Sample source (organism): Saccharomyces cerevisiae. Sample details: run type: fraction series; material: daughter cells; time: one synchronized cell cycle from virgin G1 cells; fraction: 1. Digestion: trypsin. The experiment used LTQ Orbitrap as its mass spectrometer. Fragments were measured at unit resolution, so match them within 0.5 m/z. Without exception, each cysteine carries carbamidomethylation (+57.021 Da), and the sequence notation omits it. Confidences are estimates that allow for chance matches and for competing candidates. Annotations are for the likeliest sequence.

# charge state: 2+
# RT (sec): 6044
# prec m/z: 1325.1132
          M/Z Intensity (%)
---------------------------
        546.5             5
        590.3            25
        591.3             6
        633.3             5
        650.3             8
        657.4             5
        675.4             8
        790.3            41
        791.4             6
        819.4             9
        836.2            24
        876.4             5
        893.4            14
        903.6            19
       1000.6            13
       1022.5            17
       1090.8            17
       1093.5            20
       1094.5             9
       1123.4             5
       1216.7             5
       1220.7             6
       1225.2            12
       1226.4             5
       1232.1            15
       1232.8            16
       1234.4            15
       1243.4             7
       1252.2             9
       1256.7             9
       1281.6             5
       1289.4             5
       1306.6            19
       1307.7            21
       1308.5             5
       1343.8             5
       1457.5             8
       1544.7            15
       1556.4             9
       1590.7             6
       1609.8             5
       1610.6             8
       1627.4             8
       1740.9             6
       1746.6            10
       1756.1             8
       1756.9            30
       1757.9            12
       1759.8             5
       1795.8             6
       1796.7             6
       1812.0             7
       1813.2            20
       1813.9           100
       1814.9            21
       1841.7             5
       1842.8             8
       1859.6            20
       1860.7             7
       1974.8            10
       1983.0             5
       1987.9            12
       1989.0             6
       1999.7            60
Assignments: {"b_5-NH3": 633.3, "b_5": 650.3, "b_6-NH3": 819.4, "b_6": 836.2, "b_7-NH3": 876.4, "b_7": 893.4, "y_18++": 1000.6, "y_9": 1022.5, "y_10": 1093.5, "y_10 isotope": 1094.5, "y_11": 1256.7, "b_11-NH3": 1289.4, "b_11": 1306.6, "y_12": 1343.8, "y_13": 1457.5, "y_14": 1544.7, "b_13": 1556.4, "b_14-H2O": 1609.8, "b_14-NH3": 1610.6, "b_15": 1740.9, "y_16": 1756.9, "y_16 isotope": 1757.9, "y_17-H2O": 1795.8, "y_17-H2O isotope": 1796.7, "y_17": 1813.9, "y_17 isotope": 1814.9, "y_18-NH3": 1983.0, "y_18": 1999.7}
Plausible peptides:
- CQDFVWGPDSNSYALIDETGQIK[+6.0201] - 99%
Mods: a heavy SILAC label on K23; Chemical formula: C110[13C]6H171N29O40S; Monoisotopic mass: 2648.2160 Da; Error: -1.6 ppm; Bonds covered: 10 of 22; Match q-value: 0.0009; Protein match: Coatomer subunit beta' (SEC27, P41811); Order not shown by the fragments: C1-V5, P8-D9, I16-K23